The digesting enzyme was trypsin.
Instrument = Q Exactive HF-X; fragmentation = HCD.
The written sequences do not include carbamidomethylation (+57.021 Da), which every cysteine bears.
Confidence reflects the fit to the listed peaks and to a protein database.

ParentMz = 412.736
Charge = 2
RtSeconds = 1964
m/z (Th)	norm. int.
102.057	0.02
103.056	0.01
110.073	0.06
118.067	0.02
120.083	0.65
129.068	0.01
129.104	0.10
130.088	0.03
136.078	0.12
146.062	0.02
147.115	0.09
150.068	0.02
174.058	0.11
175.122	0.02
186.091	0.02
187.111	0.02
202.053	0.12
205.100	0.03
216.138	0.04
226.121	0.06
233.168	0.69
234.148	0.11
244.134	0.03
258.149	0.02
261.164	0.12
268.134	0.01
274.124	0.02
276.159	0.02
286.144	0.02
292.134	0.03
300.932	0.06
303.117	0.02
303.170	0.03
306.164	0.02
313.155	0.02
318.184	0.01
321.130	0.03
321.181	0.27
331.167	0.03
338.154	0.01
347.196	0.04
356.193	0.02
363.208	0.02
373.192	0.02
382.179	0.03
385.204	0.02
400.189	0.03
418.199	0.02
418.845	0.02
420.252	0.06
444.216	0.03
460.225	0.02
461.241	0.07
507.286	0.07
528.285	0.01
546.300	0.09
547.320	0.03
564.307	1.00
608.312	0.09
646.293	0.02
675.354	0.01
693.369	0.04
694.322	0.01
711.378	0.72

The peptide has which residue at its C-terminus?
Lysine, K.

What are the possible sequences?
IFGSVSSK [secure, 99%]

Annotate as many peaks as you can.
y1 (147.115) | y2 (234.148) | y3 (321.181) | y4 (420.252) | y5 (507.286) | y6 (564.307) | y7 (711.378) | y7^2+ (356.193) | b2 (261.164) | b3 (318.184) | y1-H2O (129.104) | y1-NH3 (130.088) | y2-H2O (216.138) | y3-H2O (303.170) | y6-H2O (546.300) | y7-H2O (693.369) | a2 (233.168) | int SV (187.111) | int FG (205.100) | int GSV-H2O (226.121) | int GSV (244.134) | int FGS-H2O (274.124) | int FGS (292.134) | int GSVS (331.167) | imm(F) (120.083)